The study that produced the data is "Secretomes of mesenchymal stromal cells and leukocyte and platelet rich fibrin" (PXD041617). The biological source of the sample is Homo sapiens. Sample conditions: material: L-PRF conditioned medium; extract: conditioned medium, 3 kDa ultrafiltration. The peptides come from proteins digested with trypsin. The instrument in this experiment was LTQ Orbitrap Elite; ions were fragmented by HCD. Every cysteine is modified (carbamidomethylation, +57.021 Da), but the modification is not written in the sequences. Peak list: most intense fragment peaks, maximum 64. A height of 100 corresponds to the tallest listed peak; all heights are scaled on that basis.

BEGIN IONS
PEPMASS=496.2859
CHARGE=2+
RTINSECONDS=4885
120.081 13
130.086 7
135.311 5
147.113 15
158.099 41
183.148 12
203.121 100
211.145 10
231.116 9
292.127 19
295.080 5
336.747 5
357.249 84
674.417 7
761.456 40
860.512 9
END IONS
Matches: {"MVSGFIPLK": 0.99}
PTMs: none | Molecular formula: C47H78N10O11S | Monoisotopic mass: 990.5572 Da | Precursor mass error: +0.0 ppm | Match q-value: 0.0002
Annotation:
120.081,Imm-F
130.086,y1-NH3
147.113,y1
183.148,int. IP-CO
203.121,a2
211.145,int. IP
231.116,b2
292.127,int. SGF
357.249,y3
674.417,y6
761.456,y7
860.512,y8